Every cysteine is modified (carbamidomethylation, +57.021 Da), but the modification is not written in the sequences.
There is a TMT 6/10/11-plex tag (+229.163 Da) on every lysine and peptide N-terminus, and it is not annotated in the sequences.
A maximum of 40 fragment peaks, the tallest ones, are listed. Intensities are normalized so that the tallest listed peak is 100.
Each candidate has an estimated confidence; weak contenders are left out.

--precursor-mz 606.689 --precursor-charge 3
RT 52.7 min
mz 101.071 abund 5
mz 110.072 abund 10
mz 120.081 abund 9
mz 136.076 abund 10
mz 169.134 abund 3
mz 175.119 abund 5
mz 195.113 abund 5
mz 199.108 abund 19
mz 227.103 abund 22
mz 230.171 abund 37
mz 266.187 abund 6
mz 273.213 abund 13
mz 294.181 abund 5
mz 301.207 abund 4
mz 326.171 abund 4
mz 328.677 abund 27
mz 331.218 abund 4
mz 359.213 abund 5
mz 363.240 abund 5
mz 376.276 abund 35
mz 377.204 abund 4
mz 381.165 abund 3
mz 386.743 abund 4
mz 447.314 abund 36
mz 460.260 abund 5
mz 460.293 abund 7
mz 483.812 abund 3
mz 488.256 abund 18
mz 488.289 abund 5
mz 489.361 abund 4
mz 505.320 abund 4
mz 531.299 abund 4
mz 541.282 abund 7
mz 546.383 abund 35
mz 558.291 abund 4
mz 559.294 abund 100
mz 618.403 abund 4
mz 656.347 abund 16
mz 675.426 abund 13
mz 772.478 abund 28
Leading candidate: EEAPPPPVPEVAK (99%)
Elemental formula: C78[13C]8H138N16[15N]2O24 | Calculated monoisotopic mass: 1817.0340 Da | Matched intensity: 76% | Cleavages seen: 9 of 12 | From protein: Titin (Ttn, E9Q8N1) | Taxon: Mus musculus | Measured neutral mass: 1817.045 Da | Stretches of unproven order: P5-V8
Labelled peaks: 376.28 -> y1; 447.31 -> y2; 546.38 -> y3; 675.43 -> y4; 772.48 -> y5; 386.74 -> y5++; 359.21 -> b1; 488.26 -> b2; 559.29 -> b3; 656.35 -> b4; 541.28 -> b3-H2O; 331.22 -> a1; 460.26 -> a2; 531.30 -> a3; 195.11 -> internal PP; 199.11 -> internal PE-CO; 227.10 -> internal PE; 294.18 -> internal PPV; 326.17 -> internal VPE; 488.29 -> internal PPPPV; 230.17 -> whole tag

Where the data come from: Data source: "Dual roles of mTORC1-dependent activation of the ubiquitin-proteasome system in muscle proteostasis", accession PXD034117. The material is from Mus musculus. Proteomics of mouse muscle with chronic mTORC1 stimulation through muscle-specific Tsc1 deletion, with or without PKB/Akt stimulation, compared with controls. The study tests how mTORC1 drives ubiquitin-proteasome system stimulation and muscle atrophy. The digestion used trypsin. Source instrument: Q Exactive HF.